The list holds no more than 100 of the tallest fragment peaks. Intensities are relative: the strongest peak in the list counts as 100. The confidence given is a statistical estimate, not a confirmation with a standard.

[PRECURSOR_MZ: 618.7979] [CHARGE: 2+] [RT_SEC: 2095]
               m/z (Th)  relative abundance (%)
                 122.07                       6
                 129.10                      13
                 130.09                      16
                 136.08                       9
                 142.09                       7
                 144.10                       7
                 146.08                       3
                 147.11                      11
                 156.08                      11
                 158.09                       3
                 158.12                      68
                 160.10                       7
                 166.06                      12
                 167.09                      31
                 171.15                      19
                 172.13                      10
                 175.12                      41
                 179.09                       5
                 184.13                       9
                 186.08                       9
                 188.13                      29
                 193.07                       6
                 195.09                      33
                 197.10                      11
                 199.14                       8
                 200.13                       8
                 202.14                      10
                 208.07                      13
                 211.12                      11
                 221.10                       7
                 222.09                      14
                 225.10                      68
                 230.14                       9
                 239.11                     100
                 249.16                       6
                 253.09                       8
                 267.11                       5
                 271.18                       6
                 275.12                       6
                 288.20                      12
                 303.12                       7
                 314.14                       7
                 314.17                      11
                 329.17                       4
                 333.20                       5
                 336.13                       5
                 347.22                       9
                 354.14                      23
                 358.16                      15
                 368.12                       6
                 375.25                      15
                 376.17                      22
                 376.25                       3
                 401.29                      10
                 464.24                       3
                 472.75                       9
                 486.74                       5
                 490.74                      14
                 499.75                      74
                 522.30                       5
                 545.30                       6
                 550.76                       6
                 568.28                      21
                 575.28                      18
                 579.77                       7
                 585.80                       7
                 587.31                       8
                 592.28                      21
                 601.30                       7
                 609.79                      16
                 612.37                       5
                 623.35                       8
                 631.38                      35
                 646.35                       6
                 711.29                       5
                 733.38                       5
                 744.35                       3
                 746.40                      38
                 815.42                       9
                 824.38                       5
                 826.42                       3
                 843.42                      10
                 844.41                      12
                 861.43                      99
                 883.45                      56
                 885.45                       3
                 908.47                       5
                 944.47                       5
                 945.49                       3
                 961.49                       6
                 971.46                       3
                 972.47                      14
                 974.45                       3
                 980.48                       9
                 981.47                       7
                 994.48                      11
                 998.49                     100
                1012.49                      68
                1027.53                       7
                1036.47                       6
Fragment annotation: y1 +R = 175.12, y2 +I = 288.20, y3 +L = 401.29, y5 +TE = 631.38, y6 +D = 746.40, y7 +N(+0.98) = 861.43, y8 +H = 998.49, y8²⁺ = 499.75, y9²⁺ +H = 568.28, b2 +TH = 239.11, b3 +H = 376.17, b6²⁺ +N(+0.98)DT = 354.14, y1-NH3 = 158.09, y2-NH3 = 271.18, y7-H2O = 843.42, y7-NH3 = 844.41, y8-H2O = 980.48, y8-NH3 = 981.47, y8-H2O²⁺ = 490.74, b2-H2O = 221.10, b3-H2O = 358.16, a2 = 211.12, parent-H2O²⁺ = 609.79, internal-HN(+0.98)-CO = 225.10, internal-HN(+0.98) = 253.09, internal-HH = 275.12, internal-HN(+0.98)D = 368.12
Sequences that fit:
* THHN(+0.98)DTELIR: 0.99
Chemical formula: C51H81N17O19
Precursor error: -6.6 ppm
Backbone bonds with an ion: 9 of 9
Protein match: GMP synthase [glutamine-hydrolyzing] (GMPS, P49915)
Measured neutral mass: 1235.581 Da
Order taken from the database: none

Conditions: The sample material stems from Homo sapiens. The sample: run type: fraction series; strain: HEK293; material: cells; dose: 250 µg peptide; fraction: 04. The proteins were cleaved with trypsin. How were the ions fragmented? By HCD.